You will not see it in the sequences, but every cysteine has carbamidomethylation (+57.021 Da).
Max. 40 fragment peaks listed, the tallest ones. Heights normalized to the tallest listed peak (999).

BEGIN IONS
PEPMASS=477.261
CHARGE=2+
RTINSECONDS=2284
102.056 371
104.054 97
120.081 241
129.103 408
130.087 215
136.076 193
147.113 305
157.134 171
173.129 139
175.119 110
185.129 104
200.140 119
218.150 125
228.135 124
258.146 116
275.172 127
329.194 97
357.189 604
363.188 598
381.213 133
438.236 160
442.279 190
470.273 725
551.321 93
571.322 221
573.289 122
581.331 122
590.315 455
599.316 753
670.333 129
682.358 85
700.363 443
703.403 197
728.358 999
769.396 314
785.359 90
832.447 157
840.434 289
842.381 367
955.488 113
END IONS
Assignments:
y1	147.113
y3	275.172
y4	438.236
y5	551.321
y6	682.358
y7	769.396
y8	840.434
b2	185.129
y1-H2O	129.103
y1-NH3	130.087
y3-NH3	258.146
a2	157.134
imm M	104.054
imm Y	136.076
Candidates:
* IASMLYAGK | almost certain
Modified residues: none
Theoretical neutral mass: 952.5052 Da
Matched intensity: 26%
Bond coverage: 7 of 8
From protein: Coproporphyrinogen III oxidase family protein (FUT82_06265, A0A0B7GVA4)
Position in protein: 213-221
Order not fixed by the main ion series: A7-G8

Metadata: Sample details: organism: Treponema phagedenis; material: cell pellet. Protease used: trypsin. For these measurements the instrument was Q Exactive.